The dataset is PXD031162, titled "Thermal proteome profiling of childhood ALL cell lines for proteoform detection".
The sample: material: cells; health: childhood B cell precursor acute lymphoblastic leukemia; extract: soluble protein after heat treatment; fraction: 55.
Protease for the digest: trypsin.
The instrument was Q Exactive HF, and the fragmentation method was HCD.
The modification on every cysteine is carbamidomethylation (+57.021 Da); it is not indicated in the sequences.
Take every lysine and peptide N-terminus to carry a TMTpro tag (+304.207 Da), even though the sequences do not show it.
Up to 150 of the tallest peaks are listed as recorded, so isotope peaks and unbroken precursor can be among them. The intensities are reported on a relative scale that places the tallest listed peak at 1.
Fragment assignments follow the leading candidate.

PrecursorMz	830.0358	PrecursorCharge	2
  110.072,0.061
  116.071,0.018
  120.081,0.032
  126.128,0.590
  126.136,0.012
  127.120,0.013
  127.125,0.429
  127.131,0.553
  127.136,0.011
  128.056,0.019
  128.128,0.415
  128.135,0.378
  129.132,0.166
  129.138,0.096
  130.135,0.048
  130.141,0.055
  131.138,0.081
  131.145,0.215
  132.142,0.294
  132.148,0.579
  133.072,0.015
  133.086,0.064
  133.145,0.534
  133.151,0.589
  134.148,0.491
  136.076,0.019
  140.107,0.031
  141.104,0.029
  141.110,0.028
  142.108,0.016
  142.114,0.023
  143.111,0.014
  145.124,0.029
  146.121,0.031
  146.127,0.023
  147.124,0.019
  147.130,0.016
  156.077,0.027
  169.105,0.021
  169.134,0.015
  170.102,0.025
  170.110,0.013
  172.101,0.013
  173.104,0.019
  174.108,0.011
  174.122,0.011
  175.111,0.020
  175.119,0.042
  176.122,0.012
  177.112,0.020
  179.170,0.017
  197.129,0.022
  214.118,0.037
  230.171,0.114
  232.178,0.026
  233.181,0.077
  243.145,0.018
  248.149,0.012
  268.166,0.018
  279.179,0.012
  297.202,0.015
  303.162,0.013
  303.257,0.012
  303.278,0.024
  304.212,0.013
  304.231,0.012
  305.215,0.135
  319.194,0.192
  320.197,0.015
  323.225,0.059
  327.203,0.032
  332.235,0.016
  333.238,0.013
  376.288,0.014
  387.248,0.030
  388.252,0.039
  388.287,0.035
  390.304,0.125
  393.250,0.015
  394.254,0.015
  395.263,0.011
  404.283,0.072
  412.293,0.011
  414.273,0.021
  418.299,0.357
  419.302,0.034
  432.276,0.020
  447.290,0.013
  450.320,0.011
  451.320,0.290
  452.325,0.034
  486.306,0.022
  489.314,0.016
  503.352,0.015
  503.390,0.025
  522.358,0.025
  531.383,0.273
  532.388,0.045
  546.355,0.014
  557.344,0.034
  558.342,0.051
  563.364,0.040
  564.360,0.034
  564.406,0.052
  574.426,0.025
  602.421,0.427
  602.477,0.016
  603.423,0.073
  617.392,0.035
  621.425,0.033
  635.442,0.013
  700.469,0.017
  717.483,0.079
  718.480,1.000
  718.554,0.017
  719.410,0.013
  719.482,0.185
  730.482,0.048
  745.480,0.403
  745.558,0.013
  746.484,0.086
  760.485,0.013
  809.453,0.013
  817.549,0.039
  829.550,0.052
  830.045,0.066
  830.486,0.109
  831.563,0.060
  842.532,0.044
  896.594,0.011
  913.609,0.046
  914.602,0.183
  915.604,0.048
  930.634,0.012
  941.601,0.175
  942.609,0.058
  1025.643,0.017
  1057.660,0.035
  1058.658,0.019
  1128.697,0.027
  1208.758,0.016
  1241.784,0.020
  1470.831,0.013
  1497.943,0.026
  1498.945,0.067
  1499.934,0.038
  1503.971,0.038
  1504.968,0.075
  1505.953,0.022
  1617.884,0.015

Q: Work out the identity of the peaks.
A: 451.320 -> y1 +K, 564.406 -> y2 +I, 621.425 -> y3 +G, 718.480 -> y4 +P, 817.549 -> y5 +V, 914.602 -> y6 +P, 1057.660 -> y7 +E(+14.02), 1128.697 -> y8 +A, 1241.784 -> y9 +L, 418.299 -> b1 +L, 531.383 -> b2 +L, 602.421 -> b3 +A, 745.480 -> b4 +E(+14.02), 842.532 -> b5 +P, 941.601 -> b6 +V, 1208.758 -> b9 +PGI, 700.469 -> y4-H2O, 390.304 -> a1, 503.390 -> a2, 574.426 -> a3, 717.483 -> a4, 913.609 -> a6, 830.045 -> precursor++, 169.134 -> internal PV-CO, 197.129 -> internal PV, 268.166 -> internal PGI, 305.215 -> tag ion, 126.128 -> tag reporter, 126.136 -> tag reporter, 127.120 -> tag reporter, 127.125 -> tag reporter, 127.131 -> tag reporter, 127.136 -> tag reporter, 128.128 -> tag reporter, 128.135 -> tag reporter, 129.132 -> tag reporter, 129.138 -> tag reporter, 130.135 -> tag reporter, 130.141 -> tag reporter, 131.138 -> tag reporter, 131.145 -> tag reporter, 132.142 -> tag reporter, 132.148 -> tag reporter, 133.145 -> tag reporter, 133.151 -> tag reporter, 134.148 -> tag reporter, 419.302 -> b1 M+1, 452.325 -> y1 M+1, 532.388 -> b2 M+1, 603.423 -> b3 M+1, 719.482 -> y4 M+1, 746.484 -> b4 M+1, 915.604 -> y6 M+1, 942.609 -> b6 M+1, 1058.658 -> y7 M+1

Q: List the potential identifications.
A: LLAE(+14.02)PVPGIK 90%